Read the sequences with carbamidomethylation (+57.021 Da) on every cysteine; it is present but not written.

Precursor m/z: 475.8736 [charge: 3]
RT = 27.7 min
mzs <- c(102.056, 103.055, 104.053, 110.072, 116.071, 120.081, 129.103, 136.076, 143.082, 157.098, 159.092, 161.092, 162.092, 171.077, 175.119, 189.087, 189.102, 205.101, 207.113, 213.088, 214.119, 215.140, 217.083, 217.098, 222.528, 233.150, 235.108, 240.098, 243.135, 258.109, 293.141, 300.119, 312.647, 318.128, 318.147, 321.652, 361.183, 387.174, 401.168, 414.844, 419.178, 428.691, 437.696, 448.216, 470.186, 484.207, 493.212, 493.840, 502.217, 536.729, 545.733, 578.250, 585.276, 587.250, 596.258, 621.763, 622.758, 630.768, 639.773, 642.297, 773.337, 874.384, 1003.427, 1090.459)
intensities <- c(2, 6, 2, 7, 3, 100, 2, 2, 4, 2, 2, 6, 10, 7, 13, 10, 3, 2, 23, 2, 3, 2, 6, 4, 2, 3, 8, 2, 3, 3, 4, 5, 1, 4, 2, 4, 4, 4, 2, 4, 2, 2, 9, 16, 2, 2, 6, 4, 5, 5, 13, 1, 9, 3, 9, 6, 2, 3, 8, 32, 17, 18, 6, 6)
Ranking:
- FSTSETMGHSADR (confidence 99%)
Elemental formula: C57H88N18O23S
Bonds covered: 11 of 12
Taxon: Homo sapiens
Precursor neutral mass: 1424.599 Da
Order not fixed by the main ion series: A11-D12
Assignments: 102.056 -> imm E | 104.053 -> imm M | 110.072 -> imm H | 120.081 -> imm F | 161.092 -> internal-ST-CO | 171.077 -> internal-ST-H2O | 175.119 -> y1 | 189.087 -> internal-ST | 207.113 -> a2 | 217.083 -> internal-SE | 217.098 -> b2-H2O | 235.108 -> b2 | 293.141 -> y5^2+ | 300.119 -> internal-TSE-H2O | 312.647 -> y6-H2O^2+ | 318.128 -> internal-TSE | 318.147 -> b3-H2O | 321.652 -> y6^2+ | 361.183 -> y3 | 387.174 -> y7^2+ | 419.178 -> internal-TSET | 428.691 -> y8-H2O^2+ | 437.696 -> y8^2+ | 448.216 -> y4 | 493.212 -> y9-H2O^2+ | 502.217 -> y9^2+ | 536.729 -> y10-H2O^2+ | 545.733 -> y10^2+ | 585.276 -> y5 | 587.250 -> y11-H2O^2+ | 596.258 -> y11^2+ | 630.768 -> y12-H2O^2+ | 639.773 -> y12^2+ | 642.297 -> y6 | 773.337 -> y7 | 874.384 -> y8 | 1003.427 -> y9 | 1090.459 -> y10

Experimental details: This sample is of Homo sapiens origin. Conditions of this sample: material: bladder tissue; method: LC-MS/MS, Q Exactive HF. The technique used to fragment the peptides was HCD.